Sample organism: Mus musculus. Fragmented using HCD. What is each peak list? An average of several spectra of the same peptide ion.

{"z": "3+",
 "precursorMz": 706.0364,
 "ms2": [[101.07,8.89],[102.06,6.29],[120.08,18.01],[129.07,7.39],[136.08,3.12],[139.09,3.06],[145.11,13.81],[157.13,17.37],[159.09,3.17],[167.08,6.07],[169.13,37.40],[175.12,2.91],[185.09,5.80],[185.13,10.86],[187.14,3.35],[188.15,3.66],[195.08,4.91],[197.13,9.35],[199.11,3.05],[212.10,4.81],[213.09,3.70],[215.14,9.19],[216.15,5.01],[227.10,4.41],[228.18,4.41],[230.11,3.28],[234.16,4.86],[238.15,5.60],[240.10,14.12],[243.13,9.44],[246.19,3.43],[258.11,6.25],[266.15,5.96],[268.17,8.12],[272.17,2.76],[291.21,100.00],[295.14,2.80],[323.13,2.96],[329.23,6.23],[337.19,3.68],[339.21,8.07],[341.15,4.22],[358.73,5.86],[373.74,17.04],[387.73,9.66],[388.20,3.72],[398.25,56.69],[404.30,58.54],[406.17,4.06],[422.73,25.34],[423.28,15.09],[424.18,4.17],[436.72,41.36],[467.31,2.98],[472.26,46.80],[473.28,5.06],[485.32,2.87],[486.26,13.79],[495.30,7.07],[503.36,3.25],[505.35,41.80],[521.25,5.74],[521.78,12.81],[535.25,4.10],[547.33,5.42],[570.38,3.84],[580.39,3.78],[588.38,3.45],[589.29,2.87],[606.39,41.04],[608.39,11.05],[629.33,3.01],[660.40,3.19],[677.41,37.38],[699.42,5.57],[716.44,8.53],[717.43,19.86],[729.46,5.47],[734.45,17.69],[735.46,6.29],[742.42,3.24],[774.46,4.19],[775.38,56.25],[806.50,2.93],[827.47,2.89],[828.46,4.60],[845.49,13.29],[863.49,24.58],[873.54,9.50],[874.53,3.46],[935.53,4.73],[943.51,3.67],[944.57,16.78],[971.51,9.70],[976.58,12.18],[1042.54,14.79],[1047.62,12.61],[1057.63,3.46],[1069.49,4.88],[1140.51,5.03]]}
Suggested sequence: (+144.10)-ALS(+79.97)PLS(+79.97)PVAIEQTTLK(+144.10) - 0.99
Molecular formula: C83[13C]6H156N20[15N]2O32P2
Calculated mass: 2115.0873 Da
Fragment annotation:
y1 291.21
y2 404.30
y3 505.35
y4 606.39
y5 734.45
y6 863.49
y7 976.58
y8 1047.62
b1 216.15
b2 329.23
b8 1069.49
y4-H2O 588.38
y5-H2O 716.44
y5-NH3 717.43
y5-H2O++ 358.73
y6-H2O 845.49
b3-H3PO4 398.25
b4-H3PO4 495.30
b5-H3PO4 608.39
b6-H3PO4 775.38
b8-H3PO4 971.51
b9-H3PO4 1042.54
a1 188.15
int. AI-CO 157.13
int. PV-CO 169.13
int. AI 185.13
int. TL-CO 187.14
int. PV 197.13
int. QT-H2O 212.10
int. TL 215.14
int. QT 230.11
int. EQ-H2O 240.10
int. IE 243.13
int. EQ 258.11
int. PVA 268.17
Imm-Q 101.07
Imm-E 102.06
cleaved tag 145.11
y5 M+1 735.46